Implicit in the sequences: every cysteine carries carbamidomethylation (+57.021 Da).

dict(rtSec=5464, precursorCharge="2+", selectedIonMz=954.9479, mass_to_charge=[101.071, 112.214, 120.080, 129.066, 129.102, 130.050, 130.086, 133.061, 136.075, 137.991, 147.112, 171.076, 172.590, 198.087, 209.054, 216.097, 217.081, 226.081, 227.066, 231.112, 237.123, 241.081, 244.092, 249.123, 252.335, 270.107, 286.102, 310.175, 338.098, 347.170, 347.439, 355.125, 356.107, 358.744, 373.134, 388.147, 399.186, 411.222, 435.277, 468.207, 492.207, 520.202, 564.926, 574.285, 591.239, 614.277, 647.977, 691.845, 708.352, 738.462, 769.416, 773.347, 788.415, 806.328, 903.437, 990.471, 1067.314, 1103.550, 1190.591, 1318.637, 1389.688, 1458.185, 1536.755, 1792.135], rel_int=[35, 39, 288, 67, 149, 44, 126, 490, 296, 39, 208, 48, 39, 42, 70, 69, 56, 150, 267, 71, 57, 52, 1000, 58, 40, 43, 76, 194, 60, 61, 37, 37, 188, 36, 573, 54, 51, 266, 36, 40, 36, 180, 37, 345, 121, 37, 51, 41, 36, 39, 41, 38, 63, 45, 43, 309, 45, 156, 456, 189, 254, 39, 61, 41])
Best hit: DQEFAQSLSDTIYTYK
P(correct): 99%
Lower-ranked matches: n/a
Formula: C85H125N19O31; Share of listed intensity explained: 75%; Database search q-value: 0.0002; Observed mass: 1907.881 Da; Order taken from the database: D1-Q2, T11-I12
Ion assignments:
  101.071 immonium Q
  120.080 immonium F
  129.102 y1-H2O
  130.086 y1-NH3
  136.075 immonium Y
  147.112 y1
  216.097 a2
  217.081 internal-DT
  226.081 b2-H2O
  227.066 b2-NH3
  244.092 b2
  310.175 y2
  347.170 internal-FAQ
  355.125 b3-H2O
  356.107 b3-NH3
  373.134 b3
  411.222 y3
  492.207 a4
  520.202 b4
  574.285 y4
  591.239 b5
  788.415 y6
  806.328 b7
  903.437 y7
  990.471 y8
  1103.550 y9
  1190.591 y10
  1318.637 y11
  1389.688 y12
  1536.755 y13

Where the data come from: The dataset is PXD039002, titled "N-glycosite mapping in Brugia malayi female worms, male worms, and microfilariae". The sample is from Brugia malayi. Sample conditions: material: whole worms; time: adult female; treatment: PNGase F deglycosylation in 18O water; extract: total tryptic peptides (no enrichment). The enzyme used for digestion was trypsin. The instrument in this experiment was Q Exactive; ions were fragmented by HCD.